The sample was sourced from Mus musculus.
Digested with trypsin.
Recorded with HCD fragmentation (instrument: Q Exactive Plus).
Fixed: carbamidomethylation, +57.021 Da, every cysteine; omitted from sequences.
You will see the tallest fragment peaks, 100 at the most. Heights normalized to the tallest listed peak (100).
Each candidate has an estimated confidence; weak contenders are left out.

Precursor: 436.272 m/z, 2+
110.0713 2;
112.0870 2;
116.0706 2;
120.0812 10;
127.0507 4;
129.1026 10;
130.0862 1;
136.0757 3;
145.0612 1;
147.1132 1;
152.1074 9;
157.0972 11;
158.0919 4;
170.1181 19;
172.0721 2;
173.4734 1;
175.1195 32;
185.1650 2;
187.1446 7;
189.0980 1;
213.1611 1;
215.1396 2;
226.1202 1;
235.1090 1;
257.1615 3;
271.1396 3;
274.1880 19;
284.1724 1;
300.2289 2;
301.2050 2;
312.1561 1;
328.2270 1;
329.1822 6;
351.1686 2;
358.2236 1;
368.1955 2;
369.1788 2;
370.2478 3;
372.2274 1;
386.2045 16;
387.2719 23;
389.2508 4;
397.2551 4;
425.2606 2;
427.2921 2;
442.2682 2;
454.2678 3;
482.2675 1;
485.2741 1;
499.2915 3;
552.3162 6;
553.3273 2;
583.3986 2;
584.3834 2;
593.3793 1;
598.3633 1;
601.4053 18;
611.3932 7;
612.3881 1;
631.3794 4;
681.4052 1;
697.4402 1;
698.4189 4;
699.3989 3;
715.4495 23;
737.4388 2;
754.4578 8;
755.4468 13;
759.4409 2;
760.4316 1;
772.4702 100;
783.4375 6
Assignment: VGNK[+86.0368]LVR (confidence 0.90)
PTMs: hydroxyisobutyrylation on K4
Calculated monoisotopic mass: 870.5287 Da
Bond coverage: 6 of 6
Protein match: Septin-8 (Septin8, Q8CHH9)
Residues: 248-254
Protein's organism: Mus musculus
Annotated peaks:
112.09	Imm-R-NH3
129.10	a2
157.10	b2
158.09	y1-NH3
172.07	internal GN
175.12	y1
185.17	internal LV-CO
213.16	internal LV
257.16	y2-NH3
271.14	b3
274.19	y2
301.21	y4++
329.18	internal NK[+86.0368]
358.22	y5++
370.25	y3-NH3
386.20	internal GNK[+86.0368]
387.27	y3
427.29	internal K[+86.0368]LV
442.27	internal NK[+86.0368]L
485.27	b4
499.29	internal GNK[+86.0368]L
583.40	y4-H2O
584.38	y4-NH3
598.36	b5
601.41	y4
698.42	y5-NH3
715.45	y5
755.45	y6-NH3
772.47	y6